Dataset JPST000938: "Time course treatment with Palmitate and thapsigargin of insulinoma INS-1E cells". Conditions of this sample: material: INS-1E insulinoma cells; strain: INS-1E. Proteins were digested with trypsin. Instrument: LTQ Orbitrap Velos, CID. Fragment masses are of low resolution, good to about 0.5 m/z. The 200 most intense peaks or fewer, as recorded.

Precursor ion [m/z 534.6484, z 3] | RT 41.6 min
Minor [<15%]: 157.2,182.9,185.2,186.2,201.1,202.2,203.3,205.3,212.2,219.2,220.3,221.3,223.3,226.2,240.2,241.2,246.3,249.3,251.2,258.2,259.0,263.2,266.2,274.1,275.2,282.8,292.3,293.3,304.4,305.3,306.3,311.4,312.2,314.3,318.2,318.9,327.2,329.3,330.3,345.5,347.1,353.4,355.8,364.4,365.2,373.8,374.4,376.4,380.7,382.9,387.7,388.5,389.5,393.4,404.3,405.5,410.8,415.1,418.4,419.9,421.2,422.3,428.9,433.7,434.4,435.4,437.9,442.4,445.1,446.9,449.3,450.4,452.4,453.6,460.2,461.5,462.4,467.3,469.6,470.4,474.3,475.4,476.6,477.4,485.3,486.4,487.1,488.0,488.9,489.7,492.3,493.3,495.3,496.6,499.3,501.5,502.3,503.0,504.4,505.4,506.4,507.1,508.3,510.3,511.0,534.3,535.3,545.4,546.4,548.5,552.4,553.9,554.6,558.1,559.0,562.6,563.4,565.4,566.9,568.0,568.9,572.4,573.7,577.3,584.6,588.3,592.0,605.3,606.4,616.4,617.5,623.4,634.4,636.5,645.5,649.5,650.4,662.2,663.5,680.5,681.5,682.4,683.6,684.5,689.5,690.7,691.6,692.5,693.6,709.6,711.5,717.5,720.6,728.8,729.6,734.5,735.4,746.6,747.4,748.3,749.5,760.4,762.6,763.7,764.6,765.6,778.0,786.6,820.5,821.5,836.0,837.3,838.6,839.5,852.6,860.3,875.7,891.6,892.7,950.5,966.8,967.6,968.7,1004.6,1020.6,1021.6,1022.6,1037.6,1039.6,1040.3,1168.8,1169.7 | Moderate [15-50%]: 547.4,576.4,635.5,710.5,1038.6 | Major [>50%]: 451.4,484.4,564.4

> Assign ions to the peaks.
mz,ion
282.8,y2++
419.9,b4++
434.4,b1+
435.4,b1+ 13C
446.9,y5++
451.4,y1+
452.4,y1+ 13C
475.4,b5-H2O++
484.4,b5++
547.4,b2+
548.5,b2+ 13C
564.4,y2+
565.4,y2+ 13C
635.5,y3+
636.5,y3+ 13C
692.5,b3-H2O+
693.6,b3-H2O+ 13C
710.5,b3+
711.5,b3+ 13C
764.6,y4+
765.6,y4+ 13C
838.6,b4+
839.5,b4+ 13C
967.6,b5+
968.7,b5+ 13C
1037.6,y6-H2O+
1038.6,b6+
1039.6,b6+ 13C

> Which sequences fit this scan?
[iTRAQ8plex]-EIYQEALK[iTRAQ8plex] [0.99]

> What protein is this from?
Tetratricopeptide repeat protein 19, mitochondrial (Ttc19, D4A6D7, Rattus norvegicus), residues 329 to 336.